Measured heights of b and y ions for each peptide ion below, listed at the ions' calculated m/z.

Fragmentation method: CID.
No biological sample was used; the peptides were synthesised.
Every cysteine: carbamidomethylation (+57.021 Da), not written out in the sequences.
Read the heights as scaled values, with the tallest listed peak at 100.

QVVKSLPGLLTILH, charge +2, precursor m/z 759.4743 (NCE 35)
228.1343 = 2% = b2; 269.1608 = 11% = y2
327.2027 = 7% = b3; 382.2449 = 5% = y3
483.2926 = 9% = y4; 488.8131 = 2% = y9^2+
518.3317 = 2% = b10^2+; 542.3297 = 5% = b5
568.8555 = 7% = b11^2+; 596.3766 = 23% = y5
645.9108 = 23% = y12^2+; 655.4138 = 20% = b6
681.9396 = 5% = b13^2+; 695.4450 = 5% = y13^2+
709.4607 = 5% = y6; 752.4665 = 2% = b7
766.4822 = 5% = y7; 863.5349 = 100% = y8
922.5720 = 5% = b9; 976.6190 = 18% = y9
1035.6561 = 7% = b10; 1063.6510 = 48% = y10
1136.7037 = 5% = b11; 1191.7460 = 16% = y11
1249.7878 = 14% = b12; 1290.8143 = 11% = y12
1362.8719 = 25% = b13

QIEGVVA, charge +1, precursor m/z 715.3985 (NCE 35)
242.1499 = 2% = b2; 371.1925 = 6% = b3
428.2140 = 3% = b4; 474.2558 = 9% = y5
527.2824 = 64% = b5; 626.3508 = 100% = b6

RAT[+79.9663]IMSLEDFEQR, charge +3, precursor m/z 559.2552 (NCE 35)
175.1190 = 7% = y1; 216.6137 = 1% = y3^2+
228.1455 = 4% = b2; 290.1479 = 7% = y4^2+
303.1775 = 30% = y2; 327.1457 = 3% = b5^2+
347.6614 = 14% = y5^2+; 370.6617 = 9% = b6^2+
409.1595 = 1% = b3; 412.1827 = 22% = y6^2+
427.2037 = 22% = b7^2+; 432.2201 = 61% = y3
468.7247 = 30% = y7^2+; 491.7250 = 63% = b8^2+
512.2407 = 24% = y8^2+; 522.2436 = 12% = b4
549.2385 = 43% = b9^2+; 577.7610 = 3% = y9^2+
579.2885 = 38% = y4; 622.7727 = 20% = b10^2+
634.3030 = 2% = y10^2+; 653.2841 = 39% = b5
687.2940 = 10% = b11^2+; 694.3155 = 100% = y5
740.3161 = 28% = b6; 751.3233 = 18% = b12^2+
760.3286 = 3% = y12^2+; 823.3581 = 42% = y6
853.4001 = 28% = b7; 936.4421 = 4% = y7
982.4427 = 11% = b8; 1023.4742 = 4% = y8
1097.4697 = 13% = b9

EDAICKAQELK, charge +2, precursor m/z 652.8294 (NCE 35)
245.0768 = 4% = b2; 260.1969 = 19% = y2
316.1139 = 13% = b3; 389.2395 = 4% = y3
429.1980 = 4% = b4; 438.7340 = 15% = y7^2+
495.2761 = 11% = y8^2+; 517.2980 = 6% = y4
530.7946 = 100% = y9^2+; 588.3351 = 47% = y5
589.2286 = 13% = b5; 716.4301 = 23% = y6
717.3236 = 9% = b6; 788.3607 = 4% = b7
876.4608 = 68% = y7; 916.4193 = 6% = b8
989.5448 = 11% = y8; 1045.4619 = 23% = b9
1060.5819 = 4% = y9; 1158.5459 = 11% = b10

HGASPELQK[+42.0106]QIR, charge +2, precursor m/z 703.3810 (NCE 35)
266.1248 = 8% = b3; 288.2030 = 3% = y2
353.1568 = 15% = b4; 416.2616 = 11% = y3
450.2096 = 1% = b5; 495.7538 = 3% = b9^2+
527.3062 = 22% = y8^2+; 559.7831 = 1% = b10^2+
570.8222 = 9% = y9^2+; 579.2521 = 8% = b6
586.3671 = 11% = y4; 606.3408 = 1% = y10^2+
616.3251 = 1% = b11^2+; 634.8515 = 6% = y11^2+
692.3362 = 5% = b7; 714.4257 = 10% = y5
820.3948 = 5% = b8; 827.5098 = 22% = y6
956.5524 = 5% = y7; 990.5003 = 8% = b9
1053.6051 = 100% = y8; 1118.5588 = 5% = b10
1140.6372 = 58% = y9; 1211.6743 = 40% = y10
1231.6429 = 8% = b11; 1268.6957 = 35% = y11

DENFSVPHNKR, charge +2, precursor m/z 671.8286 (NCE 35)
245.0768 = 4% = b2; 303.2139 = 1% = y2
326.1879 = 1% = y5^2+; 359.1198 = 7% = b3
417.2568 = 3% = y3; 419.2381 = 1% = y7^2+
492.7723 = 5% = y8^2+; 506.1881 = 7% = b4
549.7938 = 19% = y9^2+; 554.3157 = 3% = y4
593.2202 = 4% = b5; 614.3151 = 16% = y10^2+
651.3685 = 100% = y5; 692.2886 = 2% = b6
750.4370 = 10% = y6; 837.4689 = 20% = y7
926.4003 = 2% = b8; 984.5374 = 3% = y8
1040.4432 = 2% = b9; 1168.5382 = 3% = b10

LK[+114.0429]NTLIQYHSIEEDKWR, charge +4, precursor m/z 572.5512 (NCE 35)
175.1190 = 2% = y1; 245.1503 = 13% = y3^2+
286.1635 = 3% = b4^2+; 288.1400 = 1% = y6^3+
302.6637 = 42% = y4^2+; 325.8347 = 1% = y7^3+
342.7056 = 7% = b5^2+; 354.8453 = 3% = y8^3+
356.2292 = 11% = b2; 361.1983 = 27% = y2
367.1850 = 7% = y5^2+; 399.2476 = 6% = b6^2+
400.5316 = 13% = y9^3+; 409.2278 = 1% = b9^3+
431.7063 = 3% = y6^2+; 438.2385 = 2% = b10^3+
454.8861 = 14% = y10^3+; 463.2769 = 4% = b7^2+
470.2722 = 11% = b3; 475.9331 = 2% = b11^3+
488.2484 = 5% = y7^2+; 489.2932 = 18% = y3
497.5723 = 8% = y11^3+; 518.9473 = 3% = b12^3+
531.7643 = 22% = y8^2+; 535.2670 = 20% = y12^3+
544.8086 = 59% = b8^2+; 561.9615 = 20% = b13^3+
600.2938 = 74% = y9^2+; 604.3202 = 9% = y4
606.6442 = 15% = y14^3+; 613.3380 = 9% = b9^2+
643.0022 = 3% = b15^3+; 644.6585 = 72% = y15^3+
656.8541 = 5% = b10^2+; 681.8255 = 100% = y10^2+
684.4039 = 61% = b5; 705.0286 = 5% = b16^3+
713.3961 = 8% = b11^2+; 725.3712 = 49% = y16^3+
733.3628 = 7% = y5; 745.8548 = 71% = y11^2+
777.9174 = 11% = b12^2+; 797.4880 = 15% = b6
802.3968 = 73% = y12^2+; 842.4387 = 24% = b13^2+
858.9388 = 30% = y13^2+; 862.4053 = 8% = y6
899.9521 = 11% = b14^2+; 909.4626 = 2% = y14^2+
925.5466 = 6% = b7; 966.4841 = 3% = y15^2+
975.4894 = 6% = y7; 1062.5215 = 9% = y8
1088.6099 = 2% = b8; 1199.5803 = 2% = y9

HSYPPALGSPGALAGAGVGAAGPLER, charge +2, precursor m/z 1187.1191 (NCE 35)
514.2984 = 1% = y4; 571.3198 = 2% = y5
642.3569 = 2% = y6; 766.3882 = 3% = b7
770.4155 = 5% = y8; 823.4097 = 1% = b8
869.4839 = 1% = y9; 910.4418 = 4% = b9
926.5054 = 4% = y10; 945.0156 = 2% = y22^2+
993.5420 = 100% = y23^2+; 997.5425 = 2% = y11
1054.5640 = 6% = y12; 1075.0736 = 14% = y24^2+
1118.5897 = 2% = y25^2+; 1125.6011 = 6% = y13
1135.5531 = 2% = b12; 1238.6852 = 4% = y14
1248.6372 = 2% = b13; 1309.7223 = 1% = y15
1319.6743 = 2% = b14; 1366.7438 = 2% = y16
1447.7328 = 2% = b16; 1463.7965 = 21% = y17
1550.8285 = 5% = y18; 1603.8228 = 2% = b18
1607.8500 = 14% = y19; 1720.9341 = 4% = y20
1802.9185 = 1% = b21; 1889.0239 = 3% = y22
1986.0767 = 9% = y23

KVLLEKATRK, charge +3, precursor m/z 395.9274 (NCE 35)
147.1128 = 3% = y1; 238.1530 = 16% = y4^2+
302.2005 = 24% = y5^2+; 366.7218 = 5% = y6^2+
404.2616 = 8% = y3; 423.2638 = 8% = y7^2+
442.2842 = 8% = b8^2+; 454.3388 = 3% = b4
475.2987 = 30% = y4; 479.8058 = 81% = y8^2+
520.3348 = 32% = b9^2+; 529.3400 = 100% = y9^2+
583.3813 = 5% = b5; 603.3937 = 3% = y5
711.4763 = 3% = b6

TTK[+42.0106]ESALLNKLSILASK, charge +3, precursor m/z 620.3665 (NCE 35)
203.1026 = 3% = b2; 234.1448 = 1% = y2
305.1819 = 1% = y3; 373.2082 = 1% = b3
418.2660 = 2% = y4; 430.2842 = 1% = y8^2+
487.3057 = 3% = y9^2+; 502.2508 = 2% = b4
531.3501 = 2% = y5; 543.8477 = 5% = y10^2+
600.3897 = 82% = y11^2+; 635.9083 = 3% = y12^2+
679.4243 = 13% = y13^2+; 731.4662 = 8% = y7
743.9456 = 28% = y14^2+; 773.4039 = 2% = b7
828.9984 = 100% = y15^2+; 859.5612 = 1% = y8
879.5222 = 3% = y16^2+; 886.4880 = 1% = b8
973.6041 = 2% = y9